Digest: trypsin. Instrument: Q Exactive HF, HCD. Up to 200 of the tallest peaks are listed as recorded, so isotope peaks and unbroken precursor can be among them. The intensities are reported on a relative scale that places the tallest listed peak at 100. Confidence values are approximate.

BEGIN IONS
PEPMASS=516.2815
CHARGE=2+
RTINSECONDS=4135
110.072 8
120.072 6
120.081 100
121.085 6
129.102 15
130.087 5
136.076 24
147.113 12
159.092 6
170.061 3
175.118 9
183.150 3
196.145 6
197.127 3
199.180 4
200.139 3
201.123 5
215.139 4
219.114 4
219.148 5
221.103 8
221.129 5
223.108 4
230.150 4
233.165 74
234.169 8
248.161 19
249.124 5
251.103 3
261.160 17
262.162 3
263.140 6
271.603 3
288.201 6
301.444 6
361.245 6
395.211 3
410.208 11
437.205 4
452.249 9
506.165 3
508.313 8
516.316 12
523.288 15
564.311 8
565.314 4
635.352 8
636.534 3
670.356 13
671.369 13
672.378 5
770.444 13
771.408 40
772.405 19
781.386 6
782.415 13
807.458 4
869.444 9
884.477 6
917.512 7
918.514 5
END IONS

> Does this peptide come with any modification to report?
No, there is none to report.

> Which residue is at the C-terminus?
Lysine (K).

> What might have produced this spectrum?
FLTFAGFTK [99%]

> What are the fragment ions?
- Imm-F, 120.081
- Imm-F isotope, 121.085
- y1-H2O, 129.102
- y1-NH3, 130.087
- y1, 147.113
- int. LT-H2O, 197.127
- int. LT, 215.139
- int. FA, 219.114
- int. TF-CO, 221.129
- y2-H2O, 230.150
- a2, 233.165
- a2 isotope, 234.169
- y2, 248.161
- int. TF, 249.124
- b2, 261.160
- b2 isotope, 262.162
- y4, 452.249
- y5, 523.288
- y6, 670.356
- y7, 771.408
- y7 isotope, 772.405